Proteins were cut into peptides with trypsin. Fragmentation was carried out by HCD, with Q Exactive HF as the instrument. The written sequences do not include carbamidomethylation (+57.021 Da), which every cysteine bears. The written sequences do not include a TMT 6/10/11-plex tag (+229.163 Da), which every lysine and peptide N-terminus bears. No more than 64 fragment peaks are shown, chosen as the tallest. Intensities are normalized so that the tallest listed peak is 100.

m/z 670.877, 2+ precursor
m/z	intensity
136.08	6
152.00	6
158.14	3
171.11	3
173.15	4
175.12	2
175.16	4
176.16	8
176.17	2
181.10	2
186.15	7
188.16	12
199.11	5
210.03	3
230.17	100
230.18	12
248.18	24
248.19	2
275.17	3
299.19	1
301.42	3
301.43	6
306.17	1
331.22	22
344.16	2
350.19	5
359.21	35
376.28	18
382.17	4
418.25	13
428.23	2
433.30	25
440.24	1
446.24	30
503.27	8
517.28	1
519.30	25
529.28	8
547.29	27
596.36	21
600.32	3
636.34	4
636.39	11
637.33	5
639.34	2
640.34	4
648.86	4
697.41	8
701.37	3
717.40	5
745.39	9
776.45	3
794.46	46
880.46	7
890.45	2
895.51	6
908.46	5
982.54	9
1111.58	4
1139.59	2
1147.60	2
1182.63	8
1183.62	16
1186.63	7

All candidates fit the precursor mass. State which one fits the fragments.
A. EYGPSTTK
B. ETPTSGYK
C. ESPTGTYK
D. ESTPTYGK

The answer is D, ESTPTYGK. b and y ions matched to peaks: 3 for A, 5 for B, 7 for C and 12 for D.

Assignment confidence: 99%
Marked peaks: y1+ 376.28, y2+ 433.30, y3+ 596.36, y4+ 697.41, y5+ 794.46, y6+ 895.51, y7+ 982.54, b1+ 359.21, b2+ 446.24, b3+ 547.29, b5+ 745.39, b6+ 908.46, y5-H2O+ 776.45, b2-H2O+ 428.23, b3-H2O+ 529.28, b6-H2O+ 890.45, a1+ 331.22, a2+ 418.25, a3+ 519.30, a5+ 717.40, a6+ 880.46, internal-TP-CO 171.11, internal-TP-H2O 181.10, internal-TP 199.11, imm Y 136.08, intact tag 230.17